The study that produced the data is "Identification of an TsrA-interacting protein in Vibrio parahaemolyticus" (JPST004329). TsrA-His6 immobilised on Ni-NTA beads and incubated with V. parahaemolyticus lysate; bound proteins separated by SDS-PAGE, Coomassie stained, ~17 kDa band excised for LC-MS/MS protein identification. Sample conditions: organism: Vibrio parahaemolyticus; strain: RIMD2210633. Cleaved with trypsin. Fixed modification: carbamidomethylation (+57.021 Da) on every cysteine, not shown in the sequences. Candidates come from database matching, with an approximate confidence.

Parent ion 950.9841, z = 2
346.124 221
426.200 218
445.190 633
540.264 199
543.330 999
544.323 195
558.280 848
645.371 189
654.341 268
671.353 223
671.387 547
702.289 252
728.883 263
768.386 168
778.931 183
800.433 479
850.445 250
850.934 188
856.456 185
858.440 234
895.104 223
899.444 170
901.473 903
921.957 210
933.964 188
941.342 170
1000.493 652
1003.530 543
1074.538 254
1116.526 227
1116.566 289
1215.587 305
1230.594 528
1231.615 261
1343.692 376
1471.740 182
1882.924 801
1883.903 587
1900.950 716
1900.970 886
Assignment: NACVLLNNTTEQPIGTR
Posterior probability: 99%
Next best: none
PTMs: only the fixed ones; Monoisotopic mass: 1899.9473 Da; Mass error: +3.4 ppm; Matched intensity: 57%; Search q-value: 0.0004; Observed mass: 1899.954 Da
Ions assigned:
| m/z | ion |
|---|---|
| 543.330 | y5 |
| 901.473 | y8 |
| 1900.970 | precursor |
| 558.280 | b5 |
| 1000.493 | b9 |
| 445.190 | b4 |
| 671.387 | y6 |
| 1230.594 | b11 |
| 800.433 | y7 |
| 1343.692 | y12 |
| 1116.566 | y10 |
| 728.883 | y13 2+ |
| 858.440 | y15 2+ |
| 671.353 | b6 |
| 346.124 | b3 |
| 540.264 | b5-H2O |
| 899.444 | b8 |
| 768.386 | b7-NH3 |